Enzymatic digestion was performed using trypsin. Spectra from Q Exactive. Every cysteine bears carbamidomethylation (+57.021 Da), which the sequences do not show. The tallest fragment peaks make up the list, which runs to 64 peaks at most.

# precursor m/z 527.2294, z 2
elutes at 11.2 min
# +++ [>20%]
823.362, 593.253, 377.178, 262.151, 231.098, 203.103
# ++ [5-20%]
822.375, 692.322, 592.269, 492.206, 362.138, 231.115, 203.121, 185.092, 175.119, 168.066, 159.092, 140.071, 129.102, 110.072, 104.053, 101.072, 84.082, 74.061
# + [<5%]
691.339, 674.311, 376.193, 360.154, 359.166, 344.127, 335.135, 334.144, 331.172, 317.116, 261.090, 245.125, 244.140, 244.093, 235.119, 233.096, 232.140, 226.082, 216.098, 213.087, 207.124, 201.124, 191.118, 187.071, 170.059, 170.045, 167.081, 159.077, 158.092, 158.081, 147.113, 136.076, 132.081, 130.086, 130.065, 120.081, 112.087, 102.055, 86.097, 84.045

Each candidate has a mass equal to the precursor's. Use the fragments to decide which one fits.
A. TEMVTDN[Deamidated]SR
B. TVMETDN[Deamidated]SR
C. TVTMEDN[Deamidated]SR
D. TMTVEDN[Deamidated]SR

Chosen: A (TEMVTDN[Deamidated]SR). How many b and y ions does each candidate match? 9 for A, 6 for B, 5 for C and 6 for D.

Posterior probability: 99%
Fragment assignments: 262.151: y2; 231.098: b2; 203.103: a2; 593.253: y5; 823.362: y7; 377.178: y3; 692.322: y6; 362.138: b3; 104.053: imm(M); 203.121: int MV-CO; 74.061: a1; 175.119: y1; 492.206: y4; 231.115: int MV; 102.055: imm(E); 84.045: imm(E-H2O); 359.166: y3-H2O; 344.127: b3-H2O; 360.154: y3-NH3; 213.087: b2-H2O; 261.090: int EM; 674.311: y6-H2O; 233.096: int EM-CO; 201.124: int VT; 245.125: y2-NH3; 244.140: y2-H2O; 334.144: a3; 112.087: imm(R-NH3); 158.092: y1-NH3